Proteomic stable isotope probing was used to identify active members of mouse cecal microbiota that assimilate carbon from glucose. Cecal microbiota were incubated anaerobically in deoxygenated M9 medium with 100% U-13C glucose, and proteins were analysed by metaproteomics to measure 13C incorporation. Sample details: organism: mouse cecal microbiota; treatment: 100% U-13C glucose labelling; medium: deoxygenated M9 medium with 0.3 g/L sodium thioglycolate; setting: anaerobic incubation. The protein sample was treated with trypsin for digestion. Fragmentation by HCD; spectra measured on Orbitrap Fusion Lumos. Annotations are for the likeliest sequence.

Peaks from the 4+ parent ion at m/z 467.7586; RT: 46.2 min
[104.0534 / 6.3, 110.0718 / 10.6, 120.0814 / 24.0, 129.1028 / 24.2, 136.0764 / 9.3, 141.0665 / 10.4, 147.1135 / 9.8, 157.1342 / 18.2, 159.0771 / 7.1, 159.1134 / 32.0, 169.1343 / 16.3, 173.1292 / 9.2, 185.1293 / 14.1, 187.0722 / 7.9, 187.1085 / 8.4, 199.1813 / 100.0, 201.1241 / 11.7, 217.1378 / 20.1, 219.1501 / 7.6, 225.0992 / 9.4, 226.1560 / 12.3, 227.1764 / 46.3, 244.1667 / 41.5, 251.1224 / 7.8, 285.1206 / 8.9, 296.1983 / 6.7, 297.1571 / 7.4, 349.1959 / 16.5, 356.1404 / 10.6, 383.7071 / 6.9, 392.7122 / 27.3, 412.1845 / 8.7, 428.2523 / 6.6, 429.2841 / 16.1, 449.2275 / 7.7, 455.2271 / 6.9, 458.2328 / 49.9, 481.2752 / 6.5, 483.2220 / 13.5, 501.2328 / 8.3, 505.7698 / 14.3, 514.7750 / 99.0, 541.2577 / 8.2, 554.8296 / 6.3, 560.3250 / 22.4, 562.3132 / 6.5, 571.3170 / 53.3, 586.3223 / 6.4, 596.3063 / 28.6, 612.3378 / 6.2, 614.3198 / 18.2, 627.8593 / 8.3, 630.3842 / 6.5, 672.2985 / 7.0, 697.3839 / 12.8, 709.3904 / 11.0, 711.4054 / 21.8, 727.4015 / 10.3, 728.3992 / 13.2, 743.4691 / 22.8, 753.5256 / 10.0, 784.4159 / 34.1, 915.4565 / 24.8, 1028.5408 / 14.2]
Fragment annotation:
y(1): 147.1135
y(2): 244.1667
y(4): 429.2841
y(5): 560.3250
y(6): 697.3839
y(6)^2+: 349.1959
y(7): 784.4159
y(7)^2+: 392.7122
y(8): 915.4565
y(8)^2+: 458.2328
y(9): 1028.5408
y(9)^2+: 514.7750
y(10)^2+: 571.3170
y(11)^2+: 627.8593
y(14)^2+: 728.3992
b(2): 227.1764
b(7): 614.3198
b(8): 727.4015
y(1)-H2O: 129.1028
y(2)-H2O: 226.1560
y(7)-H2O^2+: 383.7071
y(8)-H2O^2+: 449.2275
y(9)-H2O^2+: 505.7698
y(10)-H2O^2+: 562.3132
b(7)-H2O: 596.3063
b(8)-H2O: 709.3904
a(2): 199.1813
a(7): 586.3223
LA-CO internal: 157.1342
AD-CO internal: 159.0771
SL-CO internal: 173.1292
LA internal: 185.1293
AD internal: 187.0722
SL internal: 201.1241
SH internal: 225.0992
MSH internal: 356.1404
M immonium: 104.0534
H immonium: 110.0718
Interpretation: ILADGGSLILMSHMGKPK (prob. 0.50) or ILADGGSLIIMSHMGKPK (prob. 0.50)
Mass alone cannot separate the I and L versions.
Precursor neutral mass: 1867.005 Da